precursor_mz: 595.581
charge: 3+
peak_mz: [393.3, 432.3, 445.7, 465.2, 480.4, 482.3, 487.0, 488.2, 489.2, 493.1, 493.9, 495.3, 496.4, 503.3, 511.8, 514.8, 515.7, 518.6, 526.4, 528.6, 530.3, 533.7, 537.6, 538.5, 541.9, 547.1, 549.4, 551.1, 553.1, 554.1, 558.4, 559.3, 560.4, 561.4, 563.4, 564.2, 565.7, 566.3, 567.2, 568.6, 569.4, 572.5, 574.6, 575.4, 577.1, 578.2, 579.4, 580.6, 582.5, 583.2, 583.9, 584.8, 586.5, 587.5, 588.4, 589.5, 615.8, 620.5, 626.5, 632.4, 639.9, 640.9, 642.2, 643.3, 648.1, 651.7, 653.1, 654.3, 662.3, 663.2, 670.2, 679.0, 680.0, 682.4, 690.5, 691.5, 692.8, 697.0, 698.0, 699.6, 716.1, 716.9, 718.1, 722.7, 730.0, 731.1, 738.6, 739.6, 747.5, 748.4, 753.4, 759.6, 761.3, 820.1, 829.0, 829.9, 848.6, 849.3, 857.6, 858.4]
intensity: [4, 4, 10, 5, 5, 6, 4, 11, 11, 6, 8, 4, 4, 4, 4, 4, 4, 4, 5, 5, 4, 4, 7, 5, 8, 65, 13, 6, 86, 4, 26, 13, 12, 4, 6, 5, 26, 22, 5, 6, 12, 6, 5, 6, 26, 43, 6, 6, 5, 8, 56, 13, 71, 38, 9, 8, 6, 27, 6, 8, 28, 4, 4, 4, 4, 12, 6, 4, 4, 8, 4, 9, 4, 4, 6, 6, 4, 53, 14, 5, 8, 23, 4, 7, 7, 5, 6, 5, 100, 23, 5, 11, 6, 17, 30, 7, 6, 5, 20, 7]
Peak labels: y4+ at 503.3, y5+ +E at 632.4, y8++ +HGC[+57.0215] at 493.9, y9++ +E at 558.4, y10++ +Y at 639.9, y11++ +N at 697.0, y12++ +T at 747.5, y13++ +Y at 829.0, y13+++ at 553.1, y14++ +G at 857.6, b6+ at 670.2, b10++ at 577.1
Suggested sequence: AGYTNYEHGC[+57.0215]EDNVR, near certain
Chemical formula: C73H105N23O28S
Monoisotopic mass: 1783.7220 Da
Explained intensity: 30%
Backbone bonds with an ion: 9 of 14
Measured neutral mass: 1783.721 Da

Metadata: Organism of origin: Magallana gigas. Experimental condition: material: gill mitochondria; extract: phosphoprotein-enriched mitochondrial proteins. Enzyme: trypsin. The fragment scans are low resolution (about ±0.5 m/z).